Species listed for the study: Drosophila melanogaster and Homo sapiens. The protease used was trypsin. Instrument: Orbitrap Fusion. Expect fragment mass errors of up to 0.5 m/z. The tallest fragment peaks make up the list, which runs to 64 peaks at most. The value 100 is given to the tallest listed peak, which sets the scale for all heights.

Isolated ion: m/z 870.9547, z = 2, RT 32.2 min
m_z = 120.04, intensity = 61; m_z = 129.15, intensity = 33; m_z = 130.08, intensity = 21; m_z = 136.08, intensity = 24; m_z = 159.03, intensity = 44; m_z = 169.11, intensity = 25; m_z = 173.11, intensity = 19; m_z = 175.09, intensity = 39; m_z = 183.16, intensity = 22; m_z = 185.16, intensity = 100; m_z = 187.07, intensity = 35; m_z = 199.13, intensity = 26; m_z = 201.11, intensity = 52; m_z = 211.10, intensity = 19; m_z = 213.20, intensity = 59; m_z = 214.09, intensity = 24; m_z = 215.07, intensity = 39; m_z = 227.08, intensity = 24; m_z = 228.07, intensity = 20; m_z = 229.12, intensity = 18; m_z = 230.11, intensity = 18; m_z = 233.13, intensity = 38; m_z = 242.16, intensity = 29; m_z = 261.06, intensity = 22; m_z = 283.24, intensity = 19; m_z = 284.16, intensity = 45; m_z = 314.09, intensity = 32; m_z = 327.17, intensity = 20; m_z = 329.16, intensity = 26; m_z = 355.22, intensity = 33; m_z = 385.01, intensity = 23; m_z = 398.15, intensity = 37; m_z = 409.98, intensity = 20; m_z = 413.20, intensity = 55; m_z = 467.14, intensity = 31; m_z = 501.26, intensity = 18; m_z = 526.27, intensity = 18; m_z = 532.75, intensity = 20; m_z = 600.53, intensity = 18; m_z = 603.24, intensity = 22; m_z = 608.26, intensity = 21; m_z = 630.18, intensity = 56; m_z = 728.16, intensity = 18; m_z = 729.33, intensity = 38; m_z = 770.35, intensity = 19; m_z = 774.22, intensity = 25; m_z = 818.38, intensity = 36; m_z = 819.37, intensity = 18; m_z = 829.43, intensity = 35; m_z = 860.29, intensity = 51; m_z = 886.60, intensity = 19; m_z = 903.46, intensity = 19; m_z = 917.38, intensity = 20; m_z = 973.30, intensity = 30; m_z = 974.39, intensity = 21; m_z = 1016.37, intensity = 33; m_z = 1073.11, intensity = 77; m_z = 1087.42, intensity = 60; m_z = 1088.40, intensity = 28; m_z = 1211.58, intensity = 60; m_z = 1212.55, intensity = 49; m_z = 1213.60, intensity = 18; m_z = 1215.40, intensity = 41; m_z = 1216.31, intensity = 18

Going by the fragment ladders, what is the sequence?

The precursor ion at m/z 870.9547 carries charge 2+, so its neutral mass is 1739.895 Da.

y-ion ladder, read starting at the C-terminus, from H2O plus a proton (19.018):
y1 175.09: +156.07 = R
y3 467.14: +292.05 = perhaps E + Y (order unknown)
y4 630.18: +163.04 = Y
y5 729.33: +99.15 = V
y6 860.29: +130.96 = M
y7 973.30: +113.01 = L/I
y8 1087.42: +114.12 = N
y9 1215.40: +127.98 = K/Q
Last y ion to MH+: 525.50 = a gap that this step does not resolve

b fragments, read from the N-terminus, starting with one proton (1.007):
b2 213.20: +212.19 = perhaps D + P, or L/I + V (order unknown)
b3 284.16: +70.96 = A
b4 413.20: +129.04 = E
b5 526.27: +113.07 = L/I

Sequence with mass gaps: [212.19 Da]AEL(K/Q)NLMVY[292.05 Da]R. Mass does not tell L from I, so L stands for either.

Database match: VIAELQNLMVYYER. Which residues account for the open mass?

- VI: calculated 212.152, observed 212.19
- YE: calculated 292.106, observed 292.05
The peptide's calculated mass is 1739.892 Da.

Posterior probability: 99%
Peak labels: 136.08 [Y immonium]; 175.09 [y1]; 185.16 [a2]; 213.20 [b2]; 284.16 [b3]; 413.20 [b4]; 467.14 [y3]; 526.27 [b5]; 608.26 [y9++]; 630.18 [y4]; 729.33 [y5]; 860.29 [y6]; 973.30 [y7]; 974.39 [y7 iso1]; 1087.42 [y8]; 1088.40 [y8 iso1]; 1215.40 [y9]; 1216.31 [y9 iso1]